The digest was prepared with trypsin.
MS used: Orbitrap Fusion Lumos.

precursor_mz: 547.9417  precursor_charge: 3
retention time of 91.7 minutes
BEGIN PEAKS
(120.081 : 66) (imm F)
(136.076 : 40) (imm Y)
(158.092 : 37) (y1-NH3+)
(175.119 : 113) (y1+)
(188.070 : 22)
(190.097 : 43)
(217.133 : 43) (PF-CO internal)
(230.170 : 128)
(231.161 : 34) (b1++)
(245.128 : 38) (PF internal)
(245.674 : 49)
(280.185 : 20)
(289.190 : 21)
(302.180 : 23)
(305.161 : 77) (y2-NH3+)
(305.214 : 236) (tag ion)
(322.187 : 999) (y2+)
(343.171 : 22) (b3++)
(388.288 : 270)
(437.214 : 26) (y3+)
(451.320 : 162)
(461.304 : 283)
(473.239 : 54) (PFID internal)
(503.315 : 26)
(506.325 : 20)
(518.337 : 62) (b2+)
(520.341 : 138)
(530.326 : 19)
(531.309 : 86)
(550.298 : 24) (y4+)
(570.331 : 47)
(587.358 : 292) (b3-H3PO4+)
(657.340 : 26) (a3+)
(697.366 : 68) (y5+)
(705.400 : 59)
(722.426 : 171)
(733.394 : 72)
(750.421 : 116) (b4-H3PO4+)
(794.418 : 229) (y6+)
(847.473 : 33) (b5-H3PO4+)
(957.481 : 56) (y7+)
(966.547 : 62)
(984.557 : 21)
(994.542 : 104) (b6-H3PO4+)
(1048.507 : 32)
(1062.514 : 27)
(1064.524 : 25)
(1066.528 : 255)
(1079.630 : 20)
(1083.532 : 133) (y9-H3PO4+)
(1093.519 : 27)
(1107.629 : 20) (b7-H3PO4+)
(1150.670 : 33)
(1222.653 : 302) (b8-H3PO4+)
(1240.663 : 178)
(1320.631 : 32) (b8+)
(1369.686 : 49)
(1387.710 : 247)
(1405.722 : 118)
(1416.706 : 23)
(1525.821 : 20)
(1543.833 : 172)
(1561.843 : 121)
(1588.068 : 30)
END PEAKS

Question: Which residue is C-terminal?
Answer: R, that is, arginine.

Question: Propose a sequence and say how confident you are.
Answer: [TMTpro]-RGS[Phospho]YPFIDFR
Confidence: 99%